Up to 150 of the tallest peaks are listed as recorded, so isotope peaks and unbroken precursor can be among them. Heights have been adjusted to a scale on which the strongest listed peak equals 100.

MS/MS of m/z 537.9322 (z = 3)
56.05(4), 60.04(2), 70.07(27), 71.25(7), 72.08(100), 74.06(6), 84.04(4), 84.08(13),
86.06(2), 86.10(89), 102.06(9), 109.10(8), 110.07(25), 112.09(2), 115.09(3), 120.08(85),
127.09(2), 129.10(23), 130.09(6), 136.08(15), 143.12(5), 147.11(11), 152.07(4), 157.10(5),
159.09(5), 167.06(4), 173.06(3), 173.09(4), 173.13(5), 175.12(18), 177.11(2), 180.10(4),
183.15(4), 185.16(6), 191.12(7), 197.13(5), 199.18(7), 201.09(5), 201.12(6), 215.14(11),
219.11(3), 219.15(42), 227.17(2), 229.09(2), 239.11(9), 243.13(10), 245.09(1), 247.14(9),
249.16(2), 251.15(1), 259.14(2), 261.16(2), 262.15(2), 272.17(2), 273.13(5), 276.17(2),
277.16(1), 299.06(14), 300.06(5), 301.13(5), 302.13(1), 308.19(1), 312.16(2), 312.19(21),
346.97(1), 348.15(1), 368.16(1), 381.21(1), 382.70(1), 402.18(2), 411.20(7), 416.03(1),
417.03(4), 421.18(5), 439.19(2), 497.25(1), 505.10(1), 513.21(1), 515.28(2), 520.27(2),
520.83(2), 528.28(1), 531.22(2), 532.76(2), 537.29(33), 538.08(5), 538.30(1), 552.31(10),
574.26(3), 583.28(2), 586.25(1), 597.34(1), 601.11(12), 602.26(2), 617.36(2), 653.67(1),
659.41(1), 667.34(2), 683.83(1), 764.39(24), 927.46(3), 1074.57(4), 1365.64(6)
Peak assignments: 175.12 = y1 +R, 276.17 = y2 +T, 552.31 = y4 +IY, 667.34 = y5 +D, 764.39 = y6 +P, 382.70 = y6^2+, 927.46 = y7 +Y, 532.76 = y8^2+ +H, 583.28 = y9^2+ +T, 1365.64 = y11 +AE, 247.14 = b2 +VF, 259.14 = y2-NH3, 219.15 = a2, 173.09 = internal AE-CO, 191.12 = internal FA-CO, 201.09 = internal AE, 219.11 = internal FA, 239.11 = internal TH, 249.16 = internal IY-CO, 273.13 = internal HY-CO, 277.16 = internal IY, 301.13 = internal HY, 302.13 = internal AET, 348.15 = internal FAE, 368.16 = internal ETH, 402.18 = internal THY, 513.21 = internal HYPD, 531.22 = internal ETHY, 70.07 = imm(P), 72.08 = imm(V), 74.06 = imm(T), 84.04 = imm(E-H2O), 86.10 = imm(L/I), 102.06 = imm(E), 110.07 = imm(H), 112.09 = imm(R-NH3), 120.08 = imm(F), 136.08 = imm(Y)
ID: VFAETHYPDIYTR 99%
Elemental formula: C75H106N18O22 | Precursor mass error: +1.2 ppm | Intensity explained: 62% | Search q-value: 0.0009 | Order not fixed by the main ion series: V1-F2, A3-E4, I10-Y11

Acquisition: Organism of origin: Homo sapiens. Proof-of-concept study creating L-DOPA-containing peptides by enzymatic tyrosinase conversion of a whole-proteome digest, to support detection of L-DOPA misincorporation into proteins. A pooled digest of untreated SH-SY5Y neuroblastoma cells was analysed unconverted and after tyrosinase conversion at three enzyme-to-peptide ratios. Experimental condition: strain: SH-SY5Y; material: cell lysate tryptic digest (pooled, untreated cells); treatment: tyrosinase conversion; dose: tyrosinase:peptide 1:1. The digest was prepared with trypsin. Recorded on Q Exactive.